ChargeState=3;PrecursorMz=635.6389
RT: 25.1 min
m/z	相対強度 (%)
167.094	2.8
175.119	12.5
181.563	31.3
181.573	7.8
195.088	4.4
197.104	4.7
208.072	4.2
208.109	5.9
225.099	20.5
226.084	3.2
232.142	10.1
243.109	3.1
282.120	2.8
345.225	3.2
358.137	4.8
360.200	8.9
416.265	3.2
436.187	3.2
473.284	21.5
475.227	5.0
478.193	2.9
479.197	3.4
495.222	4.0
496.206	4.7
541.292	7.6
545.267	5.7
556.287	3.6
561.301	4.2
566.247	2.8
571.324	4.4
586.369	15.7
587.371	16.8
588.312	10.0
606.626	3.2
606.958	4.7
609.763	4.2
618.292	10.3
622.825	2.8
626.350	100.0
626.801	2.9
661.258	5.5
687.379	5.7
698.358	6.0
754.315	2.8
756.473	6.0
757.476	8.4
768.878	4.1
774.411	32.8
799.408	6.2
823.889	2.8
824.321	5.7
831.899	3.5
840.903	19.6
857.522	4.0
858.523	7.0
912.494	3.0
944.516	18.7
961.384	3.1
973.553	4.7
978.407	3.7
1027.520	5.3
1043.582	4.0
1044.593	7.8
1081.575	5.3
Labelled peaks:
175.119  y1 +R
360.200  y3 +NA
475.227  y4 +D
588.312  y5 +I
687.379  y6 +V
774.411  y7 +S
944.516  y8 +K[Acetyl]
1081.575  y9 +H
541.292  y9++
622.825  y10++ +Y
768.878  y12++ +YE
840.903  y14++ +GS
606.626  y15+++ +H
225.099  b2 +SH
282.120  b3 +G
661.258  b6 +SYE
824.321  b7 +Y
961.384  b8 +H
566.247  b9++ +K[Acetyl]
609.763  b10++ +S
831.899  y14-H2O++
197.104  a2
606.958  y15+++ 13C
Peptide matches:
* SHGSYEYHK[Acetyl]SVIDNAR, almost certain
Modified residues: acetylation on K9
Calculated mass: 1903.8813 Da
Explained intensity: 35%
Observed mass: 1903.895 Da

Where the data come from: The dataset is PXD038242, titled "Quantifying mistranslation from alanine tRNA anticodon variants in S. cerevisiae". Material from Saccharomyces cerevisiae was analysed. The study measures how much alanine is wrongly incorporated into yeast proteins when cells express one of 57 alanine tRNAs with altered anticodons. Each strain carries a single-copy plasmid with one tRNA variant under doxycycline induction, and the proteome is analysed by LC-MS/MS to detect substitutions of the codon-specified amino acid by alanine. Experimental condition: material: cells; medium: medium lacking leucine and uracil. Protein digestion was performed with trypsin. Instrument: Orbitrap Eclipse (fragmentation by HCD).